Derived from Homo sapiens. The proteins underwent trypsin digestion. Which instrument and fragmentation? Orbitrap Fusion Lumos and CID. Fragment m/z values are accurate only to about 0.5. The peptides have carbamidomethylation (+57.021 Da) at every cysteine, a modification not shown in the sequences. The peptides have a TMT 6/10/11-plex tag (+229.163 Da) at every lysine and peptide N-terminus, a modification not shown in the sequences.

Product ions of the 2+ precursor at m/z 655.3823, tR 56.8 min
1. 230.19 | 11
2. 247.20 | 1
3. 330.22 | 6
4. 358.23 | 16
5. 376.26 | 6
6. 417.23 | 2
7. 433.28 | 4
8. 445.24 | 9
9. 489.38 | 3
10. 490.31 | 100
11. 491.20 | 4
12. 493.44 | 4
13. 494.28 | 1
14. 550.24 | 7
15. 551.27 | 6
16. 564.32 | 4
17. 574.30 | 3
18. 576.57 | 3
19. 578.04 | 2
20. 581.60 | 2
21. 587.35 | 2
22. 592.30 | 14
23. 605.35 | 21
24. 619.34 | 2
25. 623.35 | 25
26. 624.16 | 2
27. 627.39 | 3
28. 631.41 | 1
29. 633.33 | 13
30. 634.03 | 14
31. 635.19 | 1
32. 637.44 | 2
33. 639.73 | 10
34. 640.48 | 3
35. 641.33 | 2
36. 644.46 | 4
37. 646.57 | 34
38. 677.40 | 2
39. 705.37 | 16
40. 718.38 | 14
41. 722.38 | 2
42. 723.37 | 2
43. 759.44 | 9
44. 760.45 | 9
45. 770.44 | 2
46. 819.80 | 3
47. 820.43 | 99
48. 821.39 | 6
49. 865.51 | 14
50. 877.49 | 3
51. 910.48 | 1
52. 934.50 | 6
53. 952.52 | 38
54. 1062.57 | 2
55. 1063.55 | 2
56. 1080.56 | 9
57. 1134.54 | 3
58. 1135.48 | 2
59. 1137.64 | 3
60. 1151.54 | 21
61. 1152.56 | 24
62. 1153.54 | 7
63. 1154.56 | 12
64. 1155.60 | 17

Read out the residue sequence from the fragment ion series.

The neutral mass calculated from the precursor m/z 655.3823 and charge 2+ is 1308.750 Da.

For the y series, read from the C-terminus and start from water plus a proton (19.018):
y1 376.26: +357.24 = K(+229.16)
y2 433.28: +57.02 = G
y3 490.31: +57.03 = G
y4 605.35: +115.04 = D
y5 718.38: +113.03 = L/I
y6 865.51: +147.13 = F
y7 952.52: +87.01 = S
Going from the last y ion to the whole peptide (MH+): 357.24 = Q with the terminal +229.16

The b-ion series, read from the N-terminus, with a start of 1.007 (one proton):
b1 358.23: +357.22 = Q with the terminal +229.16
b2 445.24: +87.01 = S
b3 592.30: +147.06 = F
b4 705.37: +113.07 = L/I
b5 820.43: +115.06 = D
b6 877.49: +57.06 = G
Going from the last b ion to the whole peptide (MH+ minus water): 414.26 = a gap (could be G + K(+229.16), in either order)

Spectrum assigned to QSFLDGGK (calc. 1308.744 Da). Note that the steps do not separate L from I.

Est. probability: 0.99
Ion assignments:
m/z 330.22: a1+
m/z 358.23: b1+
m/z 376.26: y1+
m/z 417.23: a2+
m/z 433.28: y2+
m/z 445.24: b2+
m/z 490.31: y3+
m/z 491.20: y3+ isotope
m/z 564.32: a3+
m/z 574.30: b3-H2O+
m/z 587.35: y4-H2O+
m/z 592.30: b3+
m/z 605.35: y4+
m/z 646.57: p-H2O++
m/z 677.40: a4+
m/z 705.37: b4+
m/z 718.38: y5+
m/z 820.43: b5+
m/z 821.39: b5+ isotope
m/z 865.51: y6+
m/z 877.49: b6+
m/z 952.52: y7+